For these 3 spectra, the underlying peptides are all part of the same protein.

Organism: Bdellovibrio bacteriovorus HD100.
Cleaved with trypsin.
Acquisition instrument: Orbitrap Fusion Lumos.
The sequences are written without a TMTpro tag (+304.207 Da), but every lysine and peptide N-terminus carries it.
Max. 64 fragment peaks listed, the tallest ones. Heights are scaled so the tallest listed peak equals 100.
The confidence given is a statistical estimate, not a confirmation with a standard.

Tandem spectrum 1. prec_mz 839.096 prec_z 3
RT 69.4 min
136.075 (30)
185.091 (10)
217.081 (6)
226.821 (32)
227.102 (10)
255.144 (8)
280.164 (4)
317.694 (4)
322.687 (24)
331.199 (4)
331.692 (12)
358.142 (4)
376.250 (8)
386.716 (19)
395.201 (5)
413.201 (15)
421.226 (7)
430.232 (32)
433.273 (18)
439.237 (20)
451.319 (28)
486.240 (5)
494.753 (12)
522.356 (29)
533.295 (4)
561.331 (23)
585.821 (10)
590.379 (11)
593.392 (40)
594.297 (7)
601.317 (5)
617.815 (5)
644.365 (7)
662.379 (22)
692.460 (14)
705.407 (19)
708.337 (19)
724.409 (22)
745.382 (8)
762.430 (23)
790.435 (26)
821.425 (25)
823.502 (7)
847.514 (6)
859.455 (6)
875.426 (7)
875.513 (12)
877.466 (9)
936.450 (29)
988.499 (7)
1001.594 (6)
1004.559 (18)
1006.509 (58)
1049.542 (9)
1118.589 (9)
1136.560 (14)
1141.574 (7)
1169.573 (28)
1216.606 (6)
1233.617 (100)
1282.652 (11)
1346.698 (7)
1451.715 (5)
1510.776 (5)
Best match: QQTQSEYLPSIDINAQYGR
Chance of being right: 0.99
Matched peaks:
immonium Y: 136.075
internal PS: 185.091
internal SE: 217.081
y3: 395.201
internal PSID: 413.201
b1: 433.273
b2: 561.331
y5: 594.297
b3-H2O: 644.365
b3: 662.379
y6: 708.337
b4: 790.435
y7: 821.425
b5-H2O: 859.455
b5: 877.466
y8: 936.450
b6-H2O: 988.499
b6: 1006.509
y9: 1049.542
y10: 1136.560
a7: 1141.574
b7: 1169.573
y11-NH3: 1216.606
y11: 1233.617
b8: 1282.652
y12: 1346.698
Probably mixed in: ATIDGLENM[+15.9949]NSPEMVAAK, 3+, precursor 839.10. Ions: y1 451.319, y2 522.356, b3 590.379, y3 593.392, y4 692.460, b4 705.407, b5 762.430, y5 823.502, b6 875.513, b7 1004.559

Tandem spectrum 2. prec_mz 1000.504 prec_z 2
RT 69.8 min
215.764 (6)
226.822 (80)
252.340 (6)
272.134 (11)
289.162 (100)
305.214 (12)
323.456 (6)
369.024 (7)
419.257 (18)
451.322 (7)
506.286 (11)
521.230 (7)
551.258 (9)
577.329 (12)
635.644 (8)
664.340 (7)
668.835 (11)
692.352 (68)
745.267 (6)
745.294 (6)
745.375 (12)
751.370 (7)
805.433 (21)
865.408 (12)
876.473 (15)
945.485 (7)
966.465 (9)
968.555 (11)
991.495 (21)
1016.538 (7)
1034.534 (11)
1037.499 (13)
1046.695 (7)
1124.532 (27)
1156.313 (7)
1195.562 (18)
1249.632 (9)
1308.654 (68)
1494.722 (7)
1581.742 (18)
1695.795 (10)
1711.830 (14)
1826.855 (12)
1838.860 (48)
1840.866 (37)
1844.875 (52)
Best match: NSADLASATNSLFDNR
Chance of being right: 0.99
Matched peaks:
y2-NH3: 272.134
y2: 289.162
cleaved tag: 305.214
b1: 419.257
b2: 506.286
y4: 551.258
b3: 577.329
y5: 664.340
b4: 692.352
y6: 751.370
b5: 805.433
y7: 865.408
b6: 876.473
b7-H2O: 945.485
y8: 966.465
parent-H2O 2+: 991.495
b8-H2O: 1016.538
b8: 1034.534
y9: 1037.499
y10: 1124.532
y11: 1195.562
b10: 1249.632
y12: 1308.654
y14: 1494.722
y15: 1581.742
b14: 1711.830

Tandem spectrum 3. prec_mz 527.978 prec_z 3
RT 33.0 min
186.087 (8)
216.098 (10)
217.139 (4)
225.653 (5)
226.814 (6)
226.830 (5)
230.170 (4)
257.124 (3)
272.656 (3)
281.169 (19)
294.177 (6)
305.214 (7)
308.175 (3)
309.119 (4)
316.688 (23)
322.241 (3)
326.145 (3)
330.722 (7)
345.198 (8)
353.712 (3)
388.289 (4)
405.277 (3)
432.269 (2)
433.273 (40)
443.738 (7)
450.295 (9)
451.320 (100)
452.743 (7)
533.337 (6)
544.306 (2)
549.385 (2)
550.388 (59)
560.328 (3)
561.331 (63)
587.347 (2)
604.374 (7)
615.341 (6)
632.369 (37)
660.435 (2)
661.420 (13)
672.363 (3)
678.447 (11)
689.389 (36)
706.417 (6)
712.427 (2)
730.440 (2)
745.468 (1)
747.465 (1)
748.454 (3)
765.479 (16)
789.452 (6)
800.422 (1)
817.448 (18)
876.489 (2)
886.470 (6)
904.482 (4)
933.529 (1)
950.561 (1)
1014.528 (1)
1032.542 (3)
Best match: QQAGQSQVK
Chance of being right: 0.99
Matched peaks:
internal GQ: 186.087
internal QS: 216.098
internal QAG: 257.124
cleaved tag: 305.214
a1: 405.277
b1: 433.273
y1: 451.320
a2: 533.337
b2-NH3: 544.306
y2: 550.388
b2: 561.331
a3: 604.374
b3-NH3: 615.341
b3: 632.369
y3-H2O: 660.435
y3-NH3: 661.420
b4-NH3: 672.363
y3: 678.447
b4: 689.389
y4-H2O: 747.465
y4-NH3: 748.454
y4: 765.479
a5: 789.452
b5-NH3: 800.422
b5: 817.448
a6: 876.489
b6-H2O: 886.470
b6: 904.482
y6-NH3: 933.529
y6: 950.561
b7-H2O: 1014.528
b7: 1032.542

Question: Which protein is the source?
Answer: HAS ABC exporter outer membrane component (has, Q6MKZ8).

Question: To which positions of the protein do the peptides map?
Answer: QQAGQSQVK (42-50), QQTQSEYLPSIDINAQYGR (249-267), NSADLASATNSLFDNR (367-382).

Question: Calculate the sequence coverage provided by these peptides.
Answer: In residues: 44 of 404, or 11%.